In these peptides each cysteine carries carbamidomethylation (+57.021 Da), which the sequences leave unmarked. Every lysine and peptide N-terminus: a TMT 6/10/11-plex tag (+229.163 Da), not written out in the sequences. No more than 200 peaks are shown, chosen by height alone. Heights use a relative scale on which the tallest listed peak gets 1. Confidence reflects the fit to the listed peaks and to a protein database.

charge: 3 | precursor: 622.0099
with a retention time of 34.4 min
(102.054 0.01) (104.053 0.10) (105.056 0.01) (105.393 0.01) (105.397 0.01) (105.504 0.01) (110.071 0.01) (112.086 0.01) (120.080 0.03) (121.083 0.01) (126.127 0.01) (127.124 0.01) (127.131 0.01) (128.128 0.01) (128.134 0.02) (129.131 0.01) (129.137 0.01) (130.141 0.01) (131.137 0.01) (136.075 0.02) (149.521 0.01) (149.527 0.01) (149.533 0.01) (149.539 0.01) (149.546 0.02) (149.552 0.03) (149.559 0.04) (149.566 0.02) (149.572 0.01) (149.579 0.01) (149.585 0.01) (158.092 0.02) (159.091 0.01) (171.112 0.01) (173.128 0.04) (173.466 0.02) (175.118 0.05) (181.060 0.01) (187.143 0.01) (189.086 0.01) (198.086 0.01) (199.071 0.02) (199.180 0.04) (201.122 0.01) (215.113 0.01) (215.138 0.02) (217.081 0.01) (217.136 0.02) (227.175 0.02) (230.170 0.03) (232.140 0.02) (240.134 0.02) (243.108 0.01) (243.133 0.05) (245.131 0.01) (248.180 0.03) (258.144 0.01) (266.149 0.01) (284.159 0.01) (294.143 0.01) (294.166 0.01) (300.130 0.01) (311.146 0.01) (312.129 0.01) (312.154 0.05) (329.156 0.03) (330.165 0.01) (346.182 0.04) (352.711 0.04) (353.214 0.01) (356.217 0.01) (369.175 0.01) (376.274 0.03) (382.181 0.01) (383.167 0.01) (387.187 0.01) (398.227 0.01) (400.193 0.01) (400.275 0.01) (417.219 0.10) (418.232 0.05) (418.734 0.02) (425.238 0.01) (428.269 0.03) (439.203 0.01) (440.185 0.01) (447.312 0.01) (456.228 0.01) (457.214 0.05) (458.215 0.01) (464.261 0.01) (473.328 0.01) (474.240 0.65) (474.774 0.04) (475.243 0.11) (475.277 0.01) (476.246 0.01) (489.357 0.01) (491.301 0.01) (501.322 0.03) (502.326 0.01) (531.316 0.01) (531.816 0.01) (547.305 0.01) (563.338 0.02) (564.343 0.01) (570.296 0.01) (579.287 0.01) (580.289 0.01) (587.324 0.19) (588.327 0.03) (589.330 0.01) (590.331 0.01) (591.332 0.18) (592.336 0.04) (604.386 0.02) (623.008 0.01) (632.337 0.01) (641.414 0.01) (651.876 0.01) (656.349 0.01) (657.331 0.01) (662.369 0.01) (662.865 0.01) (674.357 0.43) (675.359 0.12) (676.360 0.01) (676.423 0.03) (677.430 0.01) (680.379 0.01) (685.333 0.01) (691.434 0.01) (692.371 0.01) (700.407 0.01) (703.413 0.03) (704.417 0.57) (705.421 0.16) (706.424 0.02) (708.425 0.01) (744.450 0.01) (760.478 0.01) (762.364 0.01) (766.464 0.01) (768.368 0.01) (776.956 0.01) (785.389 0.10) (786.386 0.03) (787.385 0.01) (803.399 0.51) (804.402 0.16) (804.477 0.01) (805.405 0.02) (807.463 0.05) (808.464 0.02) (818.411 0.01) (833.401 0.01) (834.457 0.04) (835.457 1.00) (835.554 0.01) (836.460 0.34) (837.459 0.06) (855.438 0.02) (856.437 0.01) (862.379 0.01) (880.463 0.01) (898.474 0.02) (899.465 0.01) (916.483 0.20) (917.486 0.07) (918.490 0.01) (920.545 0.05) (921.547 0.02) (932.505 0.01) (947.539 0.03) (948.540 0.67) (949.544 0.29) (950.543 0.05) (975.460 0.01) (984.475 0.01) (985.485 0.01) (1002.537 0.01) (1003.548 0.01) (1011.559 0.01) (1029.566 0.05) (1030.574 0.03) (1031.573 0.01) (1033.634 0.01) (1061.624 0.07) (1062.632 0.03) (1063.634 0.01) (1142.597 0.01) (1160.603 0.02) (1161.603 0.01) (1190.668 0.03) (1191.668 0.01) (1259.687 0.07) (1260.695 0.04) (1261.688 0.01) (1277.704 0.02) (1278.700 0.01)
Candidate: PTYLMLIESIGANGR - 0.99
Chemical formula: C80[13C]4H139N20[15N]O24S | Monoisotopic mass: 1863.0127 Da | Error: -2.6 ppm | Explained intensity: 87% | Bond coverage: 13 of 14 | Protein: Alpha-L-arabinofuranosidase (CTHT_0034750, G0S6F6) | Position in protein: 226-240 | Observed mass: 1863.008 Da
Assignments: 102.054: immonium E, 104.053: immonium M, 105.056: immonium M isotope, 112.086: immonium R-NH3, 126.127: reporter, 127.124: reporter, 127.131: reporter, 128.128: reporter, 128.134: reporter, 129.131: reporter, 129.137: reporter, 130.141: reporter, 131.137: reporter, 136.075: immonium Y, 158.092: y1-NH3, 171.112: int(IG), 173.128: int(SI-CO), 175.118: y1, 189.086: int(ES-CO), 199.071: int(ES-H2O), 199.180: int(LI-CO), 201.122: int(SI), 215.113: y2-NH3, 215.138: int(IE-CO), 217.081: int(ES), 217.136: int(LM-CO), 227.175: int(LI), 230.170: cleaved tag, 232.140: y2, 240.134: int(SIG-H2O), 243.108: int(GAN), 243.133: int(IE), 245.131: int(LM), 258.144: int(SIG), 294.166: y6++, 300.130: int(GANG), 312.154: int(IES-H2O), 329.156: y3-NH3, 330.165: int(IES), 346.182: y3, 356.217: int(LIE), 387.187: int(ESIG), 400.193: y4-NH3, 400.275: a2, 417.219: y4, 425.238: y12+++, 428.269: b2, 457.214: y5-NH3, 458.215: y5-NH3 isotope, 474.240: y5, 475.243: y5 isotope, 476.246: y5 2nd isotope, 563.338: a3, 564.343: a3 isotope, 570.296: y6-NH3, 587.324: y6, 588.327: y6 isotope, 589.330: y6 2nd isotope, 591.332: b3, 592.336: b3 isotope, 656.349: y7-H2O, 657.331: y7-NH3, 674.357: y7, 675.359: y7 isotope, 676.360: y7 2nd isotope, 676.423: a4, 677.430: a4 isotope, 704.417: b4, 705.421: b4 isotope, 706.424: b4 2nd isotope, 785.389: y8-H2O, 786.386: y8-H2O isotope, 787.385: y8-H2O 2nd isotope, 803.399: y8, 804.402: y8 isotope, 805.405: y8 2nd isotope, 807.463: a5, 808.464: a5 isotope, 835.457: b5, 836.460: b5 isotope, 837.459: b5 2nd isotope, 898.474: y9-H2O, 916.483: y9, 917.486: y9 isotope, 918.490: y9 2nd isotope, 920.545: a6, 921.547: a6 isotope, 932.505: p++, 948.540: b6, 949.544: b6 isotope, 950.543: b6 2nd isotope, 1011.559: y10-H2O, 1029.566: y10, 1030.574: y10 isotope, 1031.573: y10 2nd isotope, 1033.634: a7, 1061.624: b7, 1062.632: b7 isotope, 1063.634: b7 2nd isotope, 1142.597: y11-H2O, 1160.603: y11, 1161.603: y11 isotope, 1190.668: b8, 1191.668: b8 isotope, 1259.687: b9-H2O, 1260.695: b9-H2O isotope, 1261.688: b9-H2O 2nd isotope, 1277.704: b9, 1278.700: b9 isotope

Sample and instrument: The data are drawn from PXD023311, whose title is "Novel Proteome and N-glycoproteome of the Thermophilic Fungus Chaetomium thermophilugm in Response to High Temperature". Taxonomy: Thermochaetoides thermophila. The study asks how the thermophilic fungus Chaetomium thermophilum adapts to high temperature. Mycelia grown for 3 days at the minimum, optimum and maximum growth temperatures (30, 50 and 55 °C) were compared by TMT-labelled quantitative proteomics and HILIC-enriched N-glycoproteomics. Recorded for this sample: strain: CGMCC 3.17990; material: mycelium; medium: CCM medium; time: 3 days growth; temperature: 30, 50 and 55 °C mixed in one TMT set; fraction: 10. Protease used: trypsin. Which instrument and fragmentation? Q Exactive Plus and HCD.